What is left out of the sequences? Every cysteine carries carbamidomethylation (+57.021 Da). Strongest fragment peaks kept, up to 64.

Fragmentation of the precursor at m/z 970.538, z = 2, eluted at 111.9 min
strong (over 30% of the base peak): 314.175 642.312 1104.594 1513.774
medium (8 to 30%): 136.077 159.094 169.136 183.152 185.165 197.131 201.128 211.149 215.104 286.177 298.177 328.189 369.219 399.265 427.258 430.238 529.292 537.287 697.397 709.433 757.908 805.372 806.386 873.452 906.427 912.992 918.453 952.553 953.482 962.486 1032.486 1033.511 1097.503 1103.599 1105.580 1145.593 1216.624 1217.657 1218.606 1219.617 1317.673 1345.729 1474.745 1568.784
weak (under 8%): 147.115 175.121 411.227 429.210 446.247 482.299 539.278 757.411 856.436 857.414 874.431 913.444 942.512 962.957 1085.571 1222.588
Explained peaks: 147.115 -> y_1; 430.238 -> y_4; 642.312 -> y_6; 805.372 -> y_7; 918.453 -> y_8; 1032.486 -> y_9; 1145.593 -> y_10; 1216.624 -> y_11; 1317.673 -> y_12; 1513.774 -> y_14; 757.411 -> y_14^2; 215.104 -> b_2; 314.175 -> b_3; 427.258 -> b_4; 286.177 -> a_3; 399.265 -> a_4; 169.136 -> internal-PV-CO; 197.131 -> internal-PV; 298.177 -> internal-PVT; 328.189 -> internal-DVI; 482.299 -> internal-PVTAI; 136.077 -> imm(Y); 757.908 -> y_14^2+i
Shortlist:
- VDVIPVTAINLYPDGPEK (prob. 0.99)
Modified residues: none | Molecular formula: C89H142N20O28 | Theoretical neutral mass: 1939.0302 Da | Bond coverage: 12 of 17 | Protein's organism: Homo sapiens

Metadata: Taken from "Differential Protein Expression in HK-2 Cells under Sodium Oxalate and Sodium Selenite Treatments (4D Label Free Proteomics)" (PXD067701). The material is from Homo sapiens. The sample: strain: HK-2; material: cells. Peptides were produced with trypsin as the protease. The fragmentation method was HCD, and the measurements were made on Q Exactive.